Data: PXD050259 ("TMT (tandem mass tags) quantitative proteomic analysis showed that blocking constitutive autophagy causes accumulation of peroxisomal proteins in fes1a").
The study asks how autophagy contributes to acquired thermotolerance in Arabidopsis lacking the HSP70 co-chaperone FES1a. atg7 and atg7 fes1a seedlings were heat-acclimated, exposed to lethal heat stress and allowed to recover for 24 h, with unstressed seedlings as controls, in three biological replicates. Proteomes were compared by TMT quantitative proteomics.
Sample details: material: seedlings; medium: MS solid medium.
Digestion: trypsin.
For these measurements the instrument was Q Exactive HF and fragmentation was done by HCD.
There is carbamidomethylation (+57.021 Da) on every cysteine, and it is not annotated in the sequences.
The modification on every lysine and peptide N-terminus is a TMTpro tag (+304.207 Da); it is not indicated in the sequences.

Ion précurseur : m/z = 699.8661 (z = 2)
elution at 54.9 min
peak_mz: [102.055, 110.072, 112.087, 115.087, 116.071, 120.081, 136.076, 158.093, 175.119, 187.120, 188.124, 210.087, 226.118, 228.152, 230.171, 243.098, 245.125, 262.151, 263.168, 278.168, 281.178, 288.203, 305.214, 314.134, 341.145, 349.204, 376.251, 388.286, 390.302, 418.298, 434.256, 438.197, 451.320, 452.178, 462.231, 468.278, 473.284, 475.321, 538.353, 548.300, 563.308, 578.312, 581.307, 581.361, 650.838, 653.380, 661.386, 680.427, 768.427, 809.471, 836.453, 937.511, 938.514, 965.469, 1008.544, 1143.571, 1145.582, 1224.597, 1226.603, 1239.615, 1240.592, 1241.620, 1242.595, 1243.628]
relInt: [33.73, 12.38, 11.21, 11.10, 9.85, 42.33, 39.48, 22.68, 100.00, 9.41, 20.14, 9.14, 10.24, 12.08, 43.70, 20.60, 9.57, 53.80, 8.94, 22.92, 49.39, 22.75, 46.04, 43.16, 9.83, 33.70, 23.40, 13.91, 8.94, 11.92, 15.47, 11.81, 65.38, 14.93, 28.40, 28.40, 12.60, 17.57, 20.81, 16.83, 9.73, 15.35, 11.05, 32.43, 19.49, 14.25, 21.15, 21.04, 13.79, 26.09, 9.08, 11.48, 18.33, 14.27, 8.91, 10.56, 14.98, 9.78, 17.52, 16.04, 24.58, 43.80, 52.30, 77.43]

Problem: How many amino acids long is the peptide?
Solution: Length: 9 residues.

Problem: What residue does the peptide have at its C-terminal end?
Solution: It is arginine (R).

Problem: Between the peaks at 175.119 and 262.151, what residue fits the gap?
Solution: That is a gap of 87.032, so it matches serine (S) (residue mass 87.032).

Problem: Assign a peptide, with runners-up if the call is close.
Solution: ENLFEAESR (prob. 99%)

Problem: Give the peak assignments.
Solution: y1 at 175.119 | y2 at 262.151 | tag ion at 305.214 | imm F at 120.081 | imm E at 102.055 | y4 at 462.231 | y1-17 at 158.093 | b3 at 661.386 | b2 at 548.300 | b1 at 434.256 | y8 at 965.469 | imm R-17 at 112.087 | b8 at 1224.597 | y2-17 at 245.125

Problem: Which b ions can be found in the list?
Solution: b1, b2, b3 and b8.

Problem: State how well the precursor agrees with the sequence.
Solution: Using the theoretical m/z of 699.8629, one obtains an error of +4.6 ppm.

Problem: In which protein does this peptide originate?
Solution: WPP domain-interacting tail-anchored protein 2 (WIT2, A8MQR0), residues 357 to 365 (shared; other genes: 1).

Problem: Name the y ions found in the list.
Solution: y1, y2, y4 and y8.